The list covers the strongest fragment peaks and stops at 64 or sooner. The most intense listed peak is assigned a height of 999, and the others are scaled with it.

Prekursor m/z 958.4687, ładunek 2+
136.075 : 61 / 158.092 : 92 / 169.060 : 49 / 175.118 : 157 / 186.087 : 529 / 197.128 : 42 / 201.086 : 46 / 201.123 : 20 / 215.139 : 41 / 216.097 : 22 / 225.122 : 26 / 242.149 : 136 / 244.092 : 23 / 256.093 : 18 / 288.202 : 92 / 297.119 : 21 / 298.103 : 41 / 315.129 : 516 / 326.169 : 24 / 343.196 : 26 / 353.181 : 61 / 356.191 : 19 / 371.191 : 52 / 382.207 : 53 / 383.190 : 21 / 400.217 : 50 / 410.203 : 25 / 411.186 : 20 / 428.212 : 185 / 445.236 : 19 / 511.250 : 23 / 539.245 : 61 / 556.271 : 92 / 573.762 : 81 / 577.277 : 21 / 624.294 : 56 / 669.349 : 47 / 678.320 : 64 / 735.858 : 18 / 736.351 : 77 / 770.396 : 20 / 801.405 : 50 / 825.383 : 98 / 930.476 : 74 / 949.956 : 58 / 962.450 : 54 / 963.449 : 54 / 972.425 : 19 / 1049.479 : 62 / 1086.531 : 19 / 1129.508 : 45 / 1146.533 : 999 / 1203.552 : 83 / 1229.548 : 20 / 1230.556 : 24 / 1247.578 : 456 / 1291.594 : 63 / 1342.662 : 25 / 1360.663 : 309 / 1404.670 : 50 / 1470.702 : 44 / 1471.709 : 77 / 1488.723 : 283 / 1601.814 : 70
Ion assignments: 158.09 = a2; 169.06 = b2-NH3; 175.12 = y1; 186.09 = b2; 197.13 = internal LT-H2O; 201.09 = internal AE; 215.14 = internal LT; 242.15 = internal IQ; 288.20 = y2; 297.12 = b3-H2O; 298.10 = b3-NH3; 315.13 = b3; 343.20 = internal QLT; 353.18 = internal EIQ-H2O; 371.19 = internal EIQ; 400.22 = y3-NH3; 410.20 = b4-H2O; 411.19 = b4-NH3; 428.21 = b4; 539.25 = b5-NH3; 556.27 = b5; 577.28 = y4; 624.29 = y10++; 669.35 = b6; 678.32 = y5; 735.86 = y12-H2O++; 736.35 = y12-NH3++; 770.40 = b7; 801.41 = y13++; 825.38 = y6; 949.96 = prec-NH3++; 962.45 = y7; 963.45 = y7 M+1; 1049.48 = y8; 1129.51 = y9-NH3; 1146.53 = y9; 1230.56 = y10-NH3; 1247.58 = y10; 1342.66 = y11-H2O; 1360.66 = y11; 1470.70 = y12-H2O; 1471.71 = y12-H2O M+1; 1488.72 = y12; 1601.81 = y13
Best match: NAEIQLTPSHFTC(cam)ELR
Chance of being right: 0.99
Modified residues: carbamidomethylation on C13
Chemical formula: C82H130N24O27S
Calculated mass: 1914.9258 Da
Precursor error: -1.5 ppm
Intensity explained: 88%
From protein: Coatomer subunit gamma (PTTT1_LOCUS44944, A0A8J9SFI7)
Organism: Phaeodactylum tricornutum
Residues whose order the peaks leave open: N1-A2, C13-E14

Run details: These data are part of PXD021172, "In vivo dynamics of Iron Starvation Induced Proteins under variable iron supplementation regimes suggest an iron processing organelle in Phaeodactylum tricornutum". organism=Phaeodactylum tricornutum. Recorded for this sample: material: cells. Digestion of the proteins employed trypsin. The instrument was Q Exactive Plus.